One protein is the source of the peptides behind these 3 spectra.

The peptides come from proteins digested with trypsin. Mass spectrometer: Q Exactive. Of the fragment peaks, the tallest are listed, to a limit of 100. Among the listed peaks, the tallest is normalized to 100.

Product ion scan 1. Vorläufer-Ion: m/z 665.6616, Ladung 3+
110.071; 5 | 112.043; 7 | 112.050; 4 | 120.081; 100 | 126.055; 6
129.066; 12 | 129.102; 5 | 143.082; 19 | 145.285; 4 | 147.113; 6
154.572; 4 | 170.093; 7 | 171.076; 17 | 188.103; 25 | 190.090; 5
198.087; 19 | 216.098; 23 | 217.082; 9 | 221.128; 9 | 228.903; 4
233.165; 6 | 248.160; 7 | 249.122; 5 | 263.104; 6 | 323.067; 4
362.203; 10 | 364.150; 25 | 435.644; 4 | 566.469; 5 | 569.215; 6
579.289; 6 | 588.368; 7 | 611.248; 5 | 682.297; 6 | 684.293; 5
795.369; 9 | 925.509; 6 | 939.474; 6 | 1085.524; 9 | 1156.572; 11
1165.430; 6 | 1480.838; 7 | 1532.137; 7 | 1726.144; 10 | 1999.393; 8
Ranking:
#1 NTFTDFIAC[Carbamidomethyl]AEHLINTK (99%)
Peak assignments:
120.081 → imm. F
364.150 → internal FTD
188.103 → a2
216.098 → b2
198.087 → b2-H2O
1156.572 → y10
362.203 → y3
217.082 → internal TD
221.128 → internal TF-CO
588.368 → y5
248.160 → y2
147.113 → y1
263.104 → internal DF
925.509 → y8
129.102 → y1-H2O
249.122 → internal TF
110.071 → imm. H

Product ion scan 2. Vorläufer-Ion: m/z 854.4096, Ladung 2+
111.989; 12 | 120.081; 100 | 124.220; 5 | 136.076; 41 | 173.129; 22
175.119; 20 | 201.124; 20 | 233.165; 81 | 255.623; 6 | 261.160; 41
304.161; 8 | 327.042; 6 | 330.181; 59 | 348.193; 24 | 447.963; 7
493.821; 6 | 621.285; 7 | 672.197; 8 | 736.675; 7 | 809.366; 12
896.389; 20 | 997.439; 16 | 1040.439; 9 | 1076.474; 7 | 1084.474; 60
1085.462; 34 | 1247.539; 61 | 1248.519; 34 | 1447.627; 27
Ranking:
#1 FISIYSTSSTTSEER (99%)
Peak assignments:
120.081 → imm. F
233.165 → a2
1247.539 → y11
1084.474 → y10
330.181 → b3-H2O
261.160 → b2
136.076 → imm. Y
1447.627 → y13
348.193 → b3
173.129 → internal IS-CO
201.124 → internal IS
175.119 → y1
896.389 → y8
997.439 → y9
809.366 → y7
304.161 → y2
621.285 → y5

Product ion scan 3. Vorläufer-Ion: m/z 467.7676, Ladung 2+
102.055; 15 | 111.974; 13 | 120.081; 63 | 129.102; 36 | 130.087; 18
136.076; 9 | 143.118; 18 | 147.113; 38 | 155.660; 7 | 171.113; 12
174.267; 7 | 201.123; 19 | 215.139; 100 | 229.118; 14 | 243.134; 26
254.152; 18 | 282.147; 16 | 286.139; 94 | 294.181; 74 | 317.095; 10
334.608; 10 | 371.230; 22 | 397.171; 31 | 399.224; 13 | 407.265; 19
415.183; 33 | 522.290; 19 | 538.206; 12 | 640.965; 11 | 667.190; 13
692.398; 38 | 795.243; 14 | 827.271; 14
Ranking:
#1 IEGIDIFK (99%)
Peak assignments:
215.139 → a2
286.139 → internal GID
294.181 → y2
120.081 → imm. F
147.113 → y1
692.398 → y6
129.102 → y1-H2O
415.183 → internal EGID
243.134 → b2
407.265 → y3
522.290 → y4
201.123 → internal ID-CO
130.087 → y1-NH3
143.118 → internal GI-CO
282.147 → b3-H2O
102.055 → imm. E
229.118 → internal ID
399.224 → internal GIDI
171.113 → internal GI

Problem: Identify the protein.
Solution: Protease 2 (ptrB, S5ZKZ4, Treponema pedis).

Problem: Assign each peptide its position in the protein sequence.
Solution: FISIYSTSSTTSEER (270-284), IEGIDIFK (356-363), NTFTDFIACAEHLINTK (542-558).

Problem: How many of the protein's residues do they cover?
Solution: 40 of 715 residues covered (6%).